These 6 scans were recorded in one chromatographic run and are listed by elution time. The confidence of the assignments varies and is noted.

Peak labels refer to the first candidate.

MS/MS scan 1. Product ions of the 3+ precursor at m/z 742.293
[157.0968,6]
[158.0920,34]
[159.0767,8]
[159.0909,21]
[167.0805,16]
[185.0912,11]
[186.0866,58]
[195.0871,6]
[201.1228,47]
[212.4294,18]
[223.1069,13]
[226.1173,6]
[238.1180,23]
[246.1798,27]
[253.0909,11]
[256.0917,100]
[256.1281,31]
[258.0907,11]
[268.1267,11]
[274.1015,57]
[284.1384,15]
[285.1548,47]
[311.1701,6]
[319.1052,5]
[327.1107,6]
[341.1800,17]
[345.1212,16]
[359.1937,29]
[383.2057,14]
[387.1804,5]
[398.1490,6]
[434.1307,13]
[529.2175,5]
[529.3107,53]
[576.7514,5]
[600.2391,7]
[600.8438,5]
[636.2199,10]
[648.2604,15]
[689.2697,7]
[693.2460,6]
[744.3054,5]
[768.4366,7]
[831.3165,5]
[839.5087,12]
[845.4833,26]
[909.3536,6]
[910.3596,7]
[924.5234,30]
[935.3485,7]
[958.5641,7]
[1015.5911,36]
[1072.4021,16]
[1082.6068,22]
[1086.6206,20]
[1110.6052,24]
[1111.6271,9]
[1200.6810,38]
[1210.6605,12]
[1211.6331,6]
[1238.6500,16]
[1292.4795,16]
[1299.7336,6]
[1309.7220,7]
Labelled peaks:
mz,ion
636.2199,y5
693.2460,y6
935.3485,y8
1072.4021,y9
1292.4795,y11
159.0767,b2
274.1015,b3
387.1804,b4
831.3165,y15-NH3^2
256.0917,b3-H2O
529.2175,b5-H2O
238.1180,int PSA-H2O
256.1281,int PSA
327.1107,int C(cam)PS-H2O
345.1212,int C(cam)PS
Proposed sequence: GTDIC(cam)PSAMGYHNQGHDSYD
Probability: 90%
PTMs: carbamidomethylation on C5 | Elemental formula: C91H129N27O35S2 | Bonds covered: 8 of 19 | Precursor neutral mass: 2223.857 Da | Termini: one end was not made by the enzyme

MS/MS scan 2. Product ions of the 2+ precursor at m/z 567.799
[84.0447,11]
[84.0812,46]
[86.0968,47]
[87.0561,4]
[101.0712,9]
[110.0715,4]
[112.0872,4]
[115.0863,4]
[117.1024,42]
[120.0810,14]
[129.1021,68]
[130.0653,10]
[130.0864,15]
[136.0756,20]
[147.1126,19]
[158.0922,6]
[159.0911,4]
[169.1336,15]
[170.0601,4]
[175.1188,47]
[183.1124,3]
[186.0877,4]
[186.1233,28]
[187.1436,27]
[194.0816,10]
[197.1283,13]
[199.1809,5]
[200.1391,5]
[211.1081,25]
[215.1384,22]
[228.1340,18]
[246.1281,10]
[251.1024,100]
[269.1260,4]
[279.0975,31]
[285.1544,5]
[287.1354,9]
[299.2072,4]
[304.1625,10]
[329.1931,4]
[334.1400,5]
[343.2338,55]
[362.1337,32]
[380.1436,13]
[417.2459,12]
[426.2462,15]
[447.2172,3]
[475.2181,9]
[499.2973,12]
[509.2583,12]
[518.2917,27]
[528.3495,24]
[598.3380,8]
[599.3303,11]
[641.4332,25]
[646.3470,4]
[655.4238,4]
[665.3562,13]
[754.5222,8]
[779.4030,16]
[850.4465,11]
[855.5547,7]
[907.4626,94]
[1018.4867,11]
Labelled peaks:
mz,ion
175.1188,y1
417.2459,y3
518.2917,y4
665.3562,y5
779.4030,y6
850.4465,y7
907.4626,y8
228.1340,b2
285.1544,b3
158.0922,y1-NH3
1018.4867,y9-NH3
509.2583,y9-H2O^2
211.1081,b2-NH3
200.1391,a2
84.0447,imm(Q-NH3)
87.0561,imm(N)
101.0712,imm(Q)
112.0872,imm(R-NH3)
120.0810,imm(F)
Proposed sequence: VQGANFTVE(me)R
Probability: 30%
Precursor neutral mass: 1133.583 Da

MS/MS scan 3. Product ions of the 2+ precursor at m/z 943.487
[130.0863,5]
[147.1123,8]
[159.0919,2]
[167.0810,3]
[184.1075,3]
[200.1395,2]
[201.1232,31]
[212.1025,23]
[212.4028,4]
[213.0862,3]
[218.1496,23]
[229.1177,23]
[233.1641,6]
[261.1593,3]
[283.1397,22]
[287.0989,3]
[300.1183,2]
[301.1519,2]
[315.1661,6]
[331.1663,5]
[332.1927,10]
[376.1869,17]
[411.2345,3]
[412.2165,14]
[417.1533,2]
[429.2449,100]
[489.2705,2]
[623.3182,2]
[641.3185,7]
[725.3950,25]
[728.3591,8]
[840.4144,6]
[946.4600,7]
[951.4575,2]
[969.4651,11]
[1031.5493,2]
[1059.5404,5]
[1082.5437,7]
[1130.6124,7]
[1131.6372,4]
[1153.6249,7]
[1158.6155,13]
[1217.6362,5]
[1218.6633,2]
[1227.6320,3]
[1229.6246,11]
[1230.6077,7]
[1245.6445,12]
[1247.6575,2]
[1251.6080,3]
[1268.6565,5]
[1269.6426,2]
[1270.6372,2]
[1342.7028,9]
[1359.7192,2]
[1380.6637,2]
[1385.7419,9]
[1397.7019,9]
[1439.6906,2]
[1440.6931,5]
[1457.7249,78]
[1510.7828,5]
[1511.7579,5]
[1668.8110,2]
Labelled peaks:
mz,ion
147.1123,y1
218.1496,y2
332.1927,y3
429.2449,y4
728.3591,y7
1153.6249,y11
1268.6565,y12
1397.7019,y13
1510.7828,y14
229.1177,b2
376.1869,b3
489.2705,b4
946.4600,b8
1059.5404,b9
1158.6155,b10
1457.7249,b13
1668.8110,b15
130.0863,y1-NH3
200.1395,y2-H2O
315.1661,y3-NH3
411.2345,y4-H2O
412.2165,y4-NH3
1380.6637,y13-NH3
1440.6931,b13-NH3
201.1232,a2
1031.5493,a9
1130.6124,a10
184.1075,int PN-CO
212.1025,int PN
213.0862,int DP
233.1641,int IF-CO
261.1593,int IF
283.1397,int PNA
300.1183,int DPS
Proposed sequence: DIFIEN(deam)GRIVDPSPNAK
Probability: 98%
PTMs: deamidation on N6 | Elemental formula: C83H132N22O28 | Bonds covered: 12 of 16 | Precursor neutral mass: 1884.959 Da

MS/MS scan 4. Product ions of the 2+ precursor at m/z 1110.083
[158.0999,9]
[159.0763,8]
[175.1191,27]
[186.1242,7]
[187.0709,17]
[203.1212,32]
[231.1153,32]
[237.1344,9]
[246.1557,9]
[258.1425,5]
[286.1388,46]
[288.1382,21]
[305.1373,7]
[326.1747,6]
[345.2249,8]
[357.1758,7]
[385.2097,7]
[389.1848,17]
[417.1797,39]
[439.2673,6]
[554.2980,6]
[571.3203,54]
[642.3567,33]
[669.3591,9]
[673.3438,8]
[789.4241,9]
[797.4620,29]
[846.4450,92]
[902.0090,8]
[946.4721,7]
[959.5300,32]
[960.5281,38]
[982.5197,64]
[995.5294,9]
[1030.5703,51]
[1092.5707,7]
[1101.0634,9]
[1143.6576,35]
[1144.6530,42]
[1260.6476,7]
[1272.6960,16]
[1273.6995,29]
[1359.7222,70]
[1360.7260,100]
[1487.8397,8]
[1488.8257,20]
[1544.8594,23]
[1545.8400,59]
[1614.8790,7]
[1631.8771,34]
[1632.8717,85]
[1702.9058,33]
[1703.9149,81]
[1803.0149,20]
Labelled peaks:
mz,ion
175.1191,y1
246.1557,y2
345.2249,y3
571.3203,y5
642.3567,y6
789.4241,y7
959.5300,y9
1030.5703,y10
1143.6576,y11
554.2980,y5-NH3
960.5281,y9+i
1144.6530,y11+i
Proposed sequence: M(ox)VGEVANQTAGLAVAFAPEVAR isolated at M+2
Probability: 85%
PTMs: oxidation on M1 | Elemental formula: C96H157N27O31S | Bonds covered: 9 of 21 | Precursor neutral mass: 2218.151 Da (M+2 peak)

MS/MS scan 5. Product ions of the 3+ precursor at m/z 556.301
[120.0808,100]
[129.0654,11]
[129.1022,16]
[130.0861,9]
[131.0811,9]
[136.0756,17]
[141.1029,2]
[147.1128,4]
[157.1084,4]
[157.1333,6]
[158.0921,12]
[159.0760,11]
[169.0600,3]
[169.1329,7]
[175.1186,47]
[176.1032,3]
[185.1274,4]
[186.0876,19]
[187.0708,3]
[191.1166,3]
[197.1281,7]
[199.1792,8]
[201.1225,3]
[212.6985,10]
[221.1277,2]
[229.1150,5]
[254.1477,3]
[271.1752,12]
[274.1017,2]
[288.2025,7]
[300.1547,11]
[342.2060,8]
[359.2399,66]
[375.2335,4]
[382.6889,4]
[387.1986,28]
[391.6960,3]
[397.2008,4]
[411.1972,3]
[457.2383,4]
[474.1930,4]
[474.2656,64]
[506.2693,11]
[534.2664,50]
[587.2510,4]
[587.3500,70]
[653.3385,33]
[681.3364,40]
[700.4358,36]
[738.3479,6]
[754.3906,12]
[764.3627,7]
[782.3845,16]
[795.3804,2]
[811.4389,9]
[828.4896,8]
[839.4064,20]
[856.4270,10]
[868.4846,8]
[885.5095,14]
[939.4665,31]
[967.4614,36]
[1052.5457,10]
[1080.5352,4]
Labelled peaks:
mz,ion
175.1186,y1
288.2025,y2
359.2399,y3
474.2656,y4
587.3500,y5
700.4358,y6
828.4896,y7
885.5095,y8
387.1986,b3
534.2664,b4
681.3364,b5
782.3845,b6
391.6960,b6^2
839.4064,b7
967.4614,b8
1080.5352,b9
157.1084,y1-H2O
158.0921,y1-NH3
271.1752,y2-NH3
457.2383,y4-NH3
342.2060,y6-NH3^2
868.4846,y8-NH3
764.3627,b6-H2O
382.6889,b6-H2O^2
411.1972,b7-H2O^2
506.2693,a4
653.3385,a5
754.3906,a6
939.4665,a8
1052.5457,a9
131.0811,int TG-CO
157.1333,int AL-CO
159.0760,int TG
185.1274,int AL
186.0876,int GQ
187.0708,int DA
300.1547,int LDA
120.0808,imm(F)
Proposed sequence: RSE(me)FFTGQLLDALR
Probability: 35%
Competing matches: RSE(me)FFTGQLLDAIR (35%); R(me)SEFFTGQLLDALR (15%)
Precursor neutral mass: 1665.881 Da

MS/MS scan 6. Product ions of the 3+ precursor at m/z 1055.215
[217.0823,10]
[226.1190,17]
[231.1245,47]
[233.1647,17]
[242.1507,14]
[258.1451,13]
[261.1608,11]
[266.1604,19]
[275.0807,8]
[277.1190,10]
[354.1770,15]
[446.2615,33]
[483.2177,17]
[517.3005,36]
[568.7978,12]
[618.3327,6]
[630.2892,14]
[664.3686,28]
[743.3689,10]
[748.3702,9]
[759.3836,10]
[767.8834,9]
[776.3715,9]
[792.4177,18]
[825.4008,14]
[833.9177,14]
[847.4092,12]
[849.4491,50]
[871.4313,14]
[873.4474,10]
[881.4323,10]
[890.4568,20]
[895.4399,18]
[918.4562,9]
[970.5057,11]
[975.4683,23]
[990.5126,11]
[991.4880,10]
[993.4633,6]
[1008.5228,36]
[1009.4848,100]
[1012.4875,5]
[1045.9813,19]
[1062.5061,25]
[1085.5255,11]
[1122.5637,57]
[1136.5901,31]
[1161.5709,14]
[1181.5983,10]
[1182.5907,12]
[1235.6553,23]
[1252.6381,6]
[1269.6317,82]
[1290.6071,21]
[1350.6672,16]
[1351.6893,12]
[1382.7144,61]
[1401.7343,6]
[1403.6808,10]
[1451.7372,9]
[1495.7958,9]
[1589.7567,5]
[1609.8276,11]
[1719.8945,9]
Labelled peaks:
mz,ion
446.2615,y4
517.3005,y5
664.3686,y6
792.4177,y8
849.4491,y9
1009.4848,y10
1122.5637,y11
1269.6317,y12
1382.7144,y13
1495.7958,y14
1609.8276,y15
266.1604,b2
748.3702,b6
895.4399,b7
1008.5228,b8
1136.5901,b9
568.7978,b9^2
1235.6553,b10
618.3327,b10^2
1350.6672,b11
1451.7372,b12
833.9177,b14^2
890.4568,b15^2
258.1451,y2-H2O
990.5126,b8-H2O
991.4880,b8-NH3
767.8834,b13-H2O^2
825.4008,b14-NH3^2
217.0823,int DT
226.1190,int PQ
233.1647,int FL-CO
242.1507,int LQ
261.1608,int FL
275.0807,int C(cam)GG
277.1190,int EF
354.1770,int PQQ
483.2177,int PQQE
630.2892,int PQQEF
743.3689,int PQQEFL
Proposed sequence: KHPQQEFLQVDTTNILFIC(cam)GGAFAGLEK isolated at M+2
Probability: 99%
PTMs: carbamidomethylation on C19 | Elemental formula: C143H221N37O42S | Bonds covered: 19 of 27 | Precursor neutral mass: 3162.623 Da (M+2 peak)

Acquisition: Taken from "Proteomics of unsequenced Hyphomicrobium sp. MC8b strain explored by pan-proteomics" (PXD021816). The sample was sourced from Hyphomicrobium sp. MC8b. Digested with trypsin. The instrument used was Q Exactive HF.